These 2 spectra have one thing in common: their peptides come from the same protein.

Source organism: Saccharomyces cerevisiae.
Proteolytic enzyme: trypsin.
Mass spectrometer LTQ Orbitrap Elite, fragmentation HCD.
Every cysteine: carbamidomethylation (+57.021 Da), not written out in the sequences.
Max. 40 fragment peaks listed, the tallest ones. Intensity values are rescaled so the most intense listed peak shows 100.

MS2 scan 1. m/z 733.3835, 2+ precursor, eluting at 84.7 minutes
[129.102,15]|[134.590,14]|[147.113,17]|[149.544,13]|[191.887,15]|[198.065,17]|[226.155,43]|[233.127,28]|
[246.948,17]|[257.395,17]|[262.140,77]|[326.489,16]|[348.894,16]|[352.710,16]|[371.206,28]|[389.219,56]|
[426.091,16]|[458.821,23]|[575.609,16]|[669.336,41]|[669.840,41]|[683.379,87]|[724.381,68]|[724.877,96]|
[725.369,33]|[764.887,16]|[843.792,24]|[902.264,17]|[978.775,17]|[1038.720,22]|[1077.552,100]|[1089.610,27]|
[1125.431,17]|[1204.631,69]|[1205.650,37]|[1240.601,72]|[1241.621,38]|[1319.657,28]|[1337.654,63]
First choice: KPYPYLK[Succinyl]VDDK
Conf.: 0.99
Competing matches: none
Fragment ions: y1 (147.113); y2 (262.140); y8 (1077.552); y9 (1240.601); y10 (1337.654); y10²⁺ (669.336); b2 (226.155); b3 (389.219); b8 (1089.610); b9 (1204.631); b10 (1319.657); y1-H2O (129.102); b3-H2O (371.206); precursor-H2O²⁺ (724.381); precursor-NH3²⁺ (724.877); y10²⁺ 13C (669.840)

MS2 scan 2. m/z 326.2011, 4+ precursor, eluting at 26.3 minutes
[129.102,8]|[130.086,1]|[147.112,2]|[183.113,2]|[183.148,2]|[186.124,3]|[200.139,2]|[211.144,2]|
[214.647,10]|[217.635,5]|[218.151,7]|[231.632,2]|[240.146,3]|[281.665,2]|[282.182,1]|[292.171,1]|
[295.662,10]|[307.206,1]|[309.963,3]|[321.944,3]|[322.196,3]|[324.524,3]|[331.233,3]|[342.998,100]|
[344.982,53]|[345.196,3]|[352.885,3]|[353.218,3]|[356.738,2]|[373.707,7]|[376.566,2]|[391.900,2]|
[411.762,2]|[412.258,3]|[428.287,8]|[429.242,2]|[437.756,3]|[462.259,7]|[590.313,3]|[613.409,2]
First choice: RAPHQVGKPIAK
Conf.: 0.99
Competing matches: none
Fragment ions: y1 (147.112); y2 (218.151); y3 (331.233); y4 (428.287); y4²⁺ (214.647); y6 (613.409); y6²⁺ (307.206); y7²⁺ (356.738); b4 (462.259); b4²⁺ (231.632); b5 (590.313); b5²⁺ (295.662); b6²⁺ (345.196); b7²⁺ (373.707); b8²⁺ (437.756); b8³⁺ (292.171); b9³⁺ (324.524); y1-H2O (129.102); y1-NH3 (130.086); y2-H2O (200.139); y8-NH3²⁺ (412.258); b8-NH3²⁺ (429.242); precursor-NH3⁴⁺ (321.944); PIA internal (282.182); precursor-NH3⁴⁺ 13C (322.196)

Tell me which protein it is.
Acetyl-CoA hydrolase (ACH1, P32316).

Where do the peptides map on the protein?
RAPHQVGKPIAK (93-104), KPYPYLKVDDK (202-212).

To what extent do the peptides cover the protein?
Covered residues: 23/526 (4%).